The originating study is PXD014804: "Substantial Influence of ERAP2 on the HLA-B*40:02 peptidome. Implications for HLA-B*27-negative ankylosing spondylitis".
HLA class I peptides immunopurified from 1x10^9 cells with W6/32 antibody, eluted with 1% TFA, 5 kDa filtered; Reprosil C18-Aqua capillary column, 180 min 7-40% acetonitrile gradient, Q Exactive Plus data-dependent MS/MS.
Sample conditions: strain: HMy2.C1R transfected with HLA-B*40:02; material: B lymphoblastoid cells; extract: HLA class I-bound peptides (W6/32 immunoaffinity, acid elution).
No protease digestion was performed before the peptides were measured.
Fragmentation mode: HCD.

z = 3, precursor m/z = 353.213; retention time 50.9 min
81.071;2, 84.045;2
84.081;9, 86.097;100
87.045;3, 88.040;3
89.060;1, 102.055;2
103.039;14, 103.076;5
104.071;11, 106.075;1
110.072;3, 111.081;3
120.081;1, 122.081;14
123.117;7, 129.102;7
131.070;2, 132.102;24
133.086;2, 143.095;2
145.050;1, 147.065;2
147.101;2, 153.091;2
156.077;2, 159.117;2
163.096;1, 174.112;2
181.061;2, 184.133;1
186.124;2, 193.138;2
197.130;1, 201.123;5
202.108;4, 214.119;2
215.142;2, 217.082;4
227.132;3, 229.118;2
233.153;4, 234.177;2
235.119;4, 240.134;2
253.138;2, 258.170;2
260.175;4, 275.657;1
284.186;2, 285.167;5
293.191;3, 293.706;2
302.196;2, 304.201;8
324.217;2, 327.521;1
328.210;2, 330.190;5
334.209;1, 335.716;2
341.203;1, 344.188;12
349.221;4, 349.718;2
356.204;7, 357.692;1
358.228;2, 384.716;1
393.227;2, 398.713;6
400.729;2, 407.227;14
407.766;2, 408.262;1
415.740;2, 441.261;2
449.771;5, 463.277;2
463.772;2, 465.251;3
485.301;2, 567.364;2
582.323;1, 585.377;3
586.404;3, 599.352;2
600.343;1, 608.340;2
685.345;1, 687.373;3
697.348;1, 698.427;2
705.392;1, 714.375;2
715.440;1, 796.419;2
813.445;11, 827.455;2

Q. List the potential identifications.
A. KEKVNVDII
Confidence: high

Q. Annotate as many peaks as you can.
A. {"84.05": "immonium E-H2O", "84.08": "immonium K-NH3", "86.10": "immonium L/I", "88.04": "immonium D", "102.06": "immonium E", "132.10": "y1+", "240.13": "b2-H2O+", "341.20": "b6-NH3++", "349.72": "b6++", "398.71": "b7-NH3++", "407.23": "b7++", "463.77": "b8++", "485.30": "b4+", "582.32": "b5-NH3+", "599.35": "b5+", "698.43": "b6+", "796.42": "b7-NH3+", "813.45": "b7+"}

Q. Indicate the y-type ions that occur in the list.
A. y1.

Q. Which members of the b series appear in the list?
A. b4, b5, b6, b7 and b8.

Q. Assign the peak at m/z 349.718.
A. m/z 349.718 represents b6++, namely the first 6 residues (KEKVNV), charge 2+.